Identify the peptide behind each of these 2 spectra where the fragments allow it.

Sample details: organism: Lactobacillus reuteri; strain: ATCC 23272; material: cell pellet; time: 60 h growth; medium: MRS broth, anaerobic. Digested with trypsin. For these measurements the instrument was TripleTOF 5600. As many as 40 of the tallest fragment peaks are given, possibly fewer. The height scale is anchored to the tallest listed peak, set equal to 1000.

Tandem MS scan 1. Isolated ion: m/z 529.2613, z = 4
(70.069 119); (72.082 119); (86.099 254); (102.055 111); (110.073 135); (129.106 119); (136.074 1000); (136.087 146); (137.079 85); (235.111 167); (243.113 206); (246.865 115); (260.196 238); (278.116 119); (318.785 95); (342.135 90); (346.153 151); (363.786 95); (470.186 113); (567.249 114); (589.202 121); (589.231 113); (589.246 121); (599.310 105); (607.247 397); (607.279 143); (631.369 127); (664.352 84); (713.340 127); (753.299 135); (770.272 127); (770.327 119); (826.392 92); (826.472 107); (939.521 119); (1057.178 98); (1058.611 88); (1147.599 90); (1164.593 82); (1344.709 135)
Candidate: HPENEYYNQLINHSDLK
Chance of being right: 40%
Other candidates: HPENEYYNQLINHSDIK - 40%; HPENEYYNQLLNHSDLK - 20%
Labelled peaks, taking the likeliest candidate:
m/z 260.196: y2
m/z 599.310: y5
m/z 713.340: y6
m/z 826.472: y7
m/z 939.521: y8
m/z 1344.709: y11
m/z 235.111: b2
m/z 607.247: b5
m/z 770.327: b6
m/z 1164.593: y10-NH3
m/z 664.352: y11-NH3^2
m/z 346.153: b3-H2O
m/z 589.231: b5-H2O
m/z 753.299: b6-NH3
m/z 243.113: NQ internal
m/z 278.116: YN internal
m/z 470.186: PENE internal
m/z 86.099: immonium L/I
m/z 102.055: immonium E
m/z 110.073: immonium H
m/z 136.074: immonium Y
m/z 137.079: immonium Y 13C

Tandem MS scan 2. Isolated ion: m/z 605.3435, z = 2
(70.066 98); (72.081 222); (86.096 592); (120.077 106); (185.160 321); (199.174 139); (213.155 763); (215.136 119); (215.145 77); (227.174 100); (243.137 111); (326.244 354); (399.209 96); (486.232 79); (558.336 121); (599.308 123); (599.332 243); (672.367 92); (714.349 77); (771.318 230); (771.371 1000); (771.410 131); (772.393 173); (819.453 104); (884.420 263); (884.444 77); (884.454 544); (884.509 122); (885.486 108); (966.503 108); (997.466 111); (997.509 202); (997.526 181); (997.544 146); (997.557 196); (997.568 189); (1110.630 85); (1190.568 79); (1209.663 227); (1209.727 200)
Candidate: VLIIGDLSHSR
Chance of being right: 99%
Other candidates: -
Labelled peaks:
m/z 399.209: y3
m/z 486.232: y4
m/z 599.332: y5
m/z 714.349: y6
m/z 771.371: y7
m/z 884.454: y8
m/z 997.544: y9
m/z 1110.630: y10
m/z 213.155: b2
m/z 326.244: b3
m/z 185.160: a2
m/z 227.174: LI internal
m/z 72.081: immonium V
m/z 86.096: immonium L/I